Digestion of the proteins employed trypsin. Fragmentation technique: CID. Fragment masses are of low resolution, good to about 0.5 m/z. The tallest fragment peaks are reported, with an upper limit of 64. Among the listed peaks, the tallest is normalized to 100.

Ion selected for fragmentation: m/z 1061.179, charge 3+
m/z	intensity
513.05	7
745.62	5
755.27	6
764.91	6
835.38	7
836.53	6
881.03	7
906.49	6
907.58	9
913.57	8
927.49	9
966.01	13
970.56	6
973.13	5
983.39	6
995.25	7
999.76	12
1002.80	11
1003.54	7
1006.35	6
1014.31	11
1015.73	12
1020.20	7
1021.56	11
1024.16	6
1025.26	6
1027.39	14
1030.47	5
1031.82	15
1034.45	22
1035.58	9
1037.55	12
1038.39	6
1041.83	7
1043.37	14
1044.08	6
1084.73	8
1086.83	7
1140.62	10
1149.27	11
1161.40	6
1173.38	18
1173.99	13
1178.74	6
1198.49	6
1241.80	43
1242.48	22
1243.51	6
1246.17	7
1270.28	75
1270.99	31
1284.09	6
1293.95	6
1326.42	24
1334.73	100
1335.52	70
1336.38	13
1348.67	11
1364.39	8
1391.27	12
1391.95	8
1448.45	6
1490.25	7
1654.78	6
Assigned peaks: y27^3+ = 966.01 | y18^2+ = 970.56 | b10 = 1014.31 | y19^2+ = 1027.39 | y21-18^2+ = 1140.62 | y23^2+ = 1241.80 | y24^2+ = 1270.28 | y25^2+ = 1334.73 | y26^2+ = 1391.27 | y27^2+ = 1448.45
Sequences that fit:
1. GDINIEGPSMNIEGPELNVEC[+57.0215]PEGSLKGPK at M+1 (uncertain)
2. GDIN[+0.9840]IEGPSMNIEGPELNVEC[+57.0215]PEGSLKGPK (outside chance)
Measured neutral mass: 3180.515 Da (M+1 peak)